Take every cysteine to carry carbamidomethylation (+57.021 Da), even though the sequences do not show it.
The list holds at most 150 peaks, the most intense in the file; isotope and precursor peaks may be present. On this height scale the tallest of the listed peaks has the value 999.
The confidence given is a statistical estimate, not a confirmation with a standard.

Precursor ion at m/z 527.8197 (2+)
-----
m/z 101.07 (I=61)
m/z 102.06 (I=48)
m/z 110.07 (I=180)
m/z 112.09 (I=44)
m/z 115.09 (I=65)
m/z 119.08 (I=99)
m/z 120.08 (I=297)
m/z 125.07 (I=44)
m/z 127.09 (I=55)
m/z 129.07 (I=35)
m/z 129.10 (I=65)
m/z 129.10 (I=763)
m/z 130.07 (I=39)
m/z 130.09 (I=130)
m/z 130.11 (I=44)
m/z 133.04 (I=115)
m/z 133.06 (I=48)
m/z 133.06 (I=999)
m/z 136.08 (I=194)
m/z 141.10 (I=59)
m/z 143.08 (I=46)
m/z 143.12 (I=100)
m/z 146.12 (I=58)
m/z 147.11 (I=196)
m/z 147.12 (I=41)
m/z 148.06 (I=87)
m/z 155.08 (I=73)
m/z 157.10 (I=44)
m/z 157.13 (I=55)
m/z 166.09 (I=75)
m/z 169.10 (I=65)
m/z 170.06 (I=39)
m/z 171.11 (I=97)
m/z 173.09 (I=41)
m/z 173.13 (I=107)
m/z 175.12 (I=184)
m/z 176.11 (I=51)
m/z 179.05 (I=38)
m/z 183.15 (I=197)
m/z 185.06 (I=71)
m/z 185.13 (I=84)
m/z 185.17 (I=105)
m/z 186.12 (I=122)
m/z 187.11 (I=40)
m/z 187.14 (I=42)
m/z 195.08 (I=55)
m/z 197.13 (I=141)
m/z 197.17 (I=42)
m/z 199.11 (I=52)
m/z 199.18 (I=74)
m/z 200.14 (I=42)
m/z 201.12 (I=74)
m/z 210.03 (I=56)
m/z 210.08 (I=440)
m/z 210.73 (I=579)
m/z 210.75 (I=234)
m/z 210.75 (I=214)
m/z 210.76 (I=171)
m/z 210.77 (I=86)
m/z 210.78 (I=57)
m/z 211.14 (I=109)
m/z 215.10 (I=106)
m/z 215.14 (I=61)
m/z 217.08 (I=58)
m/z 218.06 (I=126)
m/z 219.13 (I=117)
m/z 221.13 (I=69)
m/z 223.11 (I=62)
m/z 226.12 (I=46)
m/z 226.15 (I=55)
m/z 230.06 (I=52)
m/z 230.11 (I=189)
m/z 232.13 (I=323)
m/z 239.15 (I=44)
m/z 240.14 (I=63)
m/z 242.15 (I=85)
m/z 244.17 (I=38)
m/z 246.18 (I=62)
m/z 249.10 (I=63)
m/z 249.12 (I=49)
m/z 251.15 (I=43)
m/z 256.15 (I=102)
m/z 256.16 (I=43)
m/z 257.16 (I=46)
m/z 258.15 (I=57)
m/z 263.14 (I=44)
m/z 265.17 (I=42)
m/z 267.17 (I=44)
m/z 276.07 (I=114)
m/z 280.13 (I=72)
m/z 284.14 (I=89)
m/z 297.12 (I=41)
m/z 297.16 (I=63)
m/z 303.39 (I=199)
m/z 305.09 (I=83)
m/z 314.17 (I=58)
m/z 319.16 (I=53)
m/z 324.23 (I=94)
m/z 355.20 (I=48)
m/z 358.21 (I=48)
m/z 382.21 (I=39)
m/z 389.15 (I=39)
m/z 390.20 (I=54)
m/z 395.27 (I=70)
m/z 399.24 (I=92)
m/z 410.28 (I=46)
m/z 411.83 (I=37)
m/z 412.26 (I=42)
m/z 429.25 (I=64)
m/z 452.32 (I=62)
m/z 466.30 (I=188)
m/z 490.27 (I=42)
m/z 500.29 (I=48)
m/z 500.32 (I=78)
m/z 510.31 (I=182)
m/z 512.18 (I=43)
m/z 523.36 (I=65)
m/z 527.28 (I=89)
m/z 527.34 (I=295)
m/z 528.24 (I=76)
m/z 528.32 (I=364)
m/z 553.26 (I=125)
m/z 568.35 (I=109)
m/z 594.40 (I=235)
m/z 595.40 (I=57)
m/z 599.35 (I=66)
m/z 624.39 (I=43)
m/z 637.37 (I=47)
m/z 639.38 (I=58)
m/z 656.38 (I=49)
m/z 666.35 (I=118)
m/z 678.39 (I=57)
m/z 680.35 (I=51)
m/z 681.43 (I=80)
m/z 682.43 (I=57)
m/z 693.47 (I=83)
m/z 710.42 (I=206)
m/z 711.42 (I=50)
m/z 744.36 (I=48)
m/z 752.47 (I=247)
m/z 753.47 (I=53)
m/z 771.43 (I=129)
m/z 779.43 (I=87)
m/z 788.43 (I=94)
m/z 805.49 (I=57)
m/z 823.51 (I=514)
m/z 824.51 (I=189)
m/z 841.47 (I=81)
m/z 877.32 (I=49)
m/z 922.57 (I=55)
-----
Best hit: TQKPIIAAVN
Certainty: confident, 99%
PTMs: none
Theoretical neutral mass: 1053.6182 Da
Precursor error: +6.3 ppm
Matched intensity: 23%
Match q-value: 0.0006
Cleavage: one end was not made by the enzyme
Order not shown by the fragments: T1-Q2, P4-I5
Marked peaks:
y1+ 133.06
y2+ 232.13
b2+ 230.11
b3+ 358.21
b5+ 568.35
b6+ 681.43
b7+ 752.47
b8+ 823.51
b8++ 412.26
b9+ 922.57
y2-NH3+ 215.10
b8-H2O+ 805.49
internal-AAV 242.15
internal-IAA 256.16
internal-PII 324.23
internal-PIIA 395.27
internal-KPII 452.32
internal-PIIAA 466.30
imm(Q) 101.07
b6+ M+1 682.43
b7+ M+1 753.47
b8+ M+1 824.51

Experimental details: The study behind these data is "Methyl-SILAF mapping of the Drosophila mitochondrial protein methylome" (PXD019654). Organism(s): Drosophila melanogaster. The digestion used trypsin. These are HCD spectra.